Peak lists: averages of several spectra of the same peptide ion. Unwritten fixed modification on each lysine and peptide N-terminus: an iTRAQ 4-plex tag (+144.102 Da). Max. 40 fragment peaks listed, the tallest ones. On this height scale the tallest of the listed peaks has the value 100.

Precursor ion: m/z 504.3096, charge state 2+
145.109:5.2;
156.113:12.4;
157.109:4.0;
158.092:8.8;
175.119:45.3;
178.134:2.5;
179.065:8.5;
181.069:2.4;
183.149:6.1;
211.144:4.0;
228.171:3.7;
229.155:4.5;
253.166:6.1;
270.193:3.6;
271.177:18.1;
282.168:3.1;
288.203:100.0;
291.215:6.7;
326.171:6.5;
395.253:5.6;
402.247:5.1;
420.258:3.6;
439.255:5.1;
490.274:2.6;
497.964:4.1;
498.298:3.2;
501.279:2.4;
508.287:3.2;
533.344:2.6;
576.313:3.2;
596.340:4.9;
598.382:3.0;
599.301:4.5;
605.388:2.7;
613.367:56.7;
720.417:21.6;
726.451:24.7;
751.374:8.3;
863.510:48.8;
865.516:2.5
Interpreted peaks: intact tag (145.11), y1-H2O (157.11), y1-NH3 (158.09), y1 (175.12), internal LP-CO (183.15), internal LP (211.14), y2-H2O (270.19), y2-NH3 (271.18), b1 (282.17), y2 (288.20), internal PID (326.17), b2 (395.25), internal LPID (439.26), y4-H2O (498.30), y5-NH3 (596.34), b4 (605.39), y5 (613.37), b5 (720.42), y6 (726.45)
Proposed peptide: HLPIDIR (prob. 99%)
PTMs: only the fixed ones
Chemical formula: C43[13C]3H78N13[15N]O11
Matched intensity: 70%

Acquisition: Sample origin: Plasmodium falciparum. Fragment ions were generated by HCD.